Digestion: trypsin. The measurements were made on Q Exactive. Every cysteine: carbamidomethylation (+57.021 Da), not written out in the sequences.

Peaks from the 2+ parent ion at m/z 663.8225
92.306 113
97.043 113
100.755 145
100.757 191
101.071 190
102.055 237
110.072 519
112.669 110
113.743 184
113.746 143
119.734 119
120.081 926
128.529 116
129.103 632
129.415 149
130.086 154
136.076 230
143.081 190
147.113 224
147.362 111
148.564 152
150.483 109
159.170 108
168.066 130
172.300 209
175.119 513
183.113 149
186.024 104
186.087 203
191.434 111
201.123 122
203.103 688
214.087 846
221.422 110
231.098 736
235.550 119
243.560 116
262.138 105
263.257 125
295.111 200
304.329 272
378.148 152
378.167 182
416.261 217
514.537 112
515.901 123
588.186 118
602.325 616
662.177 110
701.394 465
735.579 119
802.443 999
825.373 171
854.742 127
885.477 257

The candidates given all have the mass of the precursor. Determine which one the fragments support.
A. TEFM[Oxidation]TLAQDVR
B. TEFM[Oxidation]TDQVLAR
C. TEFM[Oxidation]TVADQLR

C, sequence TEFM[Oxidation]TVADQLR.

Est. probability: 99%
Annotated peaks:
  802.443 y7
  120.081 imm F
  231.098 b2
  203.103 a2
  602.325 y5
  175.119 y1
  701.394 y6
  885.477 y8-CH4SO
  102.055 imm E
  416.261 y3
  101.071 imm Q
  378.167 b3